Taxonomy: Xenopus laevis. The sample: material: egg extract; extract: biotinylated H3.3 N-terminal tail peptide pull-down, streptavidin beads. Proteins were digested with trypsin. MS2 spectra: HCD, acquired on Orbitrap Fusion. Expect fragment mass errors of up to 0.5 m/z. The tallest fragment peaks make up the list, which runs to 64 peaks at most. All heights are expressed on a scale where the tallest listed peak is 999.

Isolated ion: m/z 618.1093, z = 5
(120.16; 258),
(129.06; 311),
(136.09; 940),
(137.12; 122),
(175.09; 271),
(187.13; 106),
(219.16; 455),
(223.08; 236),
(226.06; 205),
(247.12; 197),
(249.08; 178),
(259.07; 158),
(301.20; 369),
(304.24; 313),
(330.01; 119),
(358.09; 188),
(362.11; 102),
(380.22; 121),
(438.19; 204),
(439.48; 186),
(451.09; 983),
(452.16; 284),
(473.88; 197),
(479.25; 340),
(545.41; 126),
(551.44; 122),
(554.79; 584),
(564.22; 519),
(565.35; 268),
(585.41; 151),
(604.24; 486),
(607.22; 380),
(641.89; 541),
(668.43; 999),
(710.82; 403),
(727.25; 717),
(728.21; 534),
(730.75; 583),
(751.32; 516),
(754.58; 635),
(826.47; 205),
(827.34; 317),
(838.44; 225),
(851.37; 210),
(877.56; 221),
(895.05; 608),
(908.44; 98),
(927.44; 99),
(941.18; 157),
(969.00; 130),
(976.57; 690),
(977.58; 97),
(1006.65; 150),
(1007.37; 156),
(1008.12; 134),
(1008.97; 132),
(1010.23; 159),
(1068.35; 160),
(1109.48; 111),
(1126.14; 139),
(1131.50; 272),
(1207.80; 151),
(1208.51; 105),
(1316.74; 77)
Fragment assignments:
175.09  y1
304.24  y2
451.09  y3
226.06  y3^2
564.22  y4
727.25  y5
826.47  y6
1068.35  y9
827.34  y14^2
247.12  b2
554.79  b9^2
604.24  b10^2
668.43  b11^2
877.56  b15^2
585.41  b15^3
1010.23  b17^2
730.75  b19^3
1131.50  b20^2
754.58  b20^3
1316.74  y11-NH3
358.09  b3-H2O
219.16  a2
136.09  imm Y
452.16  y3+i
Assignment: FVENPRHVEVQVFGDQHGNAVYLFER, 99%
Modifications: none; Molecular formula: C140H204N40O40; Matched intensity: 52%; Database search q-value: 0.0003; Observed mass: 3085.510 Da; Order taken from the database: F1-V2, E3-E9, F13-D15, Q16-H17, G18-N19